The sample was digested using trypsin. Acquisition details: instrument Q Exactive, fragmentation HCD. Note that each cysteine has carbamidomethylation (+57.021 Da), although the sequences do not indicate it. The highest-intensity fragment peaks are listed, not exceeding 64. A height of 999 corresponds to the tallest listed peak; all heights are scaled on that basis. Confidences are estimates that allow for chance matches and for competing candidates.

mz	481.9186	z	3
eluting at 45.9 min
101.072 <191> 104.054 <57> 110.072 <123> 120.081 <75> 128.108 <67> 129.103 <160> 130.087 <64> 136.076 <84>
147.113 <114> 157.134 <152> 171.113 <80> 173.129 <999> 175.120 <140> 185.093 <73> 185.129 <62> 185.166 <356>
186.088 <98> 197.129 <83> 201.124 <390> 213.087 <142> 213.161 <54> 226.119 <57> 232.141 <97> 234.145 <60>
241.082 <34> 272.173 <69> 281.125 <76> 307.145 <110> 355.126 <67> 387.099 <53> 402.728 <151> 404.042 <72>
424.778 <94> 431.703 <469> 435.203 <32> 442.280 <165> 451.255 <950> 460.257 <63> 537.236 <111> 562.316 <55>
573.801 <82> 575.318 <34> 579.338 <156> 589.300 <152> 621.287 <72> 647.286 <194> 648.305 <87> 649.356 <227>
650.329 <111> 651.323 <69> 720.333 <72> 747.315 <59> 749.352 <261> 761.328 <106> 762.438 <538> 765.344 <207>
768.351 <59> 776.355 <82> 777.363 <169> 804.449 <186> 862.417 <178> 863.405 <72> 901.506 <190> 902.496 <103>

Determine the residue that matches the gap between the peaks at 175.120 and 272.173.
For a gap of 97.053, the match is proline (P), with residue mass 97.053.

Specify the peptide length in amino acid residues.
Number of residues: 13.

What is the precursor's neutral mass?
1442.734 Da, calculated as (m/z − 1.00728) × 3.

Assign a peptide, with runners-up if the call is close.
LGQEDPPQHGLPR
Confidence in the match: confident, 99%

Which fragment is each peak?
175.120 y1, 272.173 y2, 442.280 y4, 579.338 y5, 804.449 y7, 402.728 y7²⁺, 901.506 y8, 451.255 y8²⁺, 171.113 b2, 562.316 y5-NH3, 101.072 immonium Q, 110.072 immonium H

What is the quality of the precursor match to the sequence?
Since the calculated m/z is 481.9162, the error works out to +5.1 ppm.

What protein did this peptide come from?
Fatty acid synthase (Fasn, P19096), residues 1163 to 1175.

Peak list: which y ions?
y1, y2, y4, y5, y7 and y8.

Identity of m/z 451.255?
That peak, m/z 451.255, is y8²⁺: the last 8 residues (PPQHGLPR), charge 2+.